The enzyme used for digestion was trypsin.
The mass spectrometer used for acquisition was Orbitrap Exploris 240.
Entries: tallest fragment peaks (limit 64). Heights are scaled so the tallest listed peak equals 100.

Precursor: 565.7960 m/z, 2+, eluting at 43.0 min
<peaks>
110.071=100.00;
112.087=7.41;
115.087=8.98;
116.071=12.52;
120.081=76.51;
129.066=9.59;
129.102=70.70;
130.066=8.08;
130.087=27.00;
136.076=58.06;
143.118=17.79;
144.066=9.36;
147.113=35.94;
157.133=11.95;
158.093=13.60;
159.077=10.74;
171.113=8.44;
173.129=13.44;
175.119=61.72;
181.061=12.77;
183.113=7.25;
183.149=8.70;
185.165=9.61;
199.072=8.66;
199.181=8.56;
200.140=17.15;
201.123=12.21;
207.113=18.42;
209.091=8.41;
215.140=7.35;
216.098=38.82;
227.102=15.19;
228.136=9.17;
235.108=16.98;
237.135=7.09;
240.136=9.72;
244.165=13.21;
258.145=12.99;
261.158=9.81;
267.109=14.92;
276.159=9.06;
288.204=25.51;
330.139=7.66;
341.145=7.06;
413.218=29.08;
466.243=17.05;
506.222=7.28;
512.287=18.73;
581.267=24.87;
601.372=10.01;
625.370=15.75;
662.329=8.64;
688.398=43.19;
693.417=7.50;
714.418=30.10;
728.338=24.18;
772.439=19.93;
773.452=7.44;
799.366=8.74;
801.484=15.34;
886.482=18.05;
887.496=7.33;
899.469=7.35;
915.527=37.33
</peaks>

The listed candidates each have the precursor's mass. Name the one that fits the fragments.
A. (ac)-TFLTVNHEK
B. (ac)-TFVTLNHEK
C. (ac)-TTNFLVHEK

Answer: C
Ion matches (b and y): 4 for A, 4 for B and 9 for C.

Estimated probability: 99%
Fragment matches: 147.113 = y1, 276.159 = y2, 413.218 = y3, 512.287 = y4, 625.370 = y5, 772.439 = y6, 886.482 = y7, 144.066 = b1, 506.222 = b4, 129.102 = y1-H2O, 130.087 = y1-NH3, 258.145 = y2-H2O, 227.102 = b2-H2O, 341.145 = b3-H2O, 116.071 = a1, 110.071 = imm. H, 120.081 = imm. F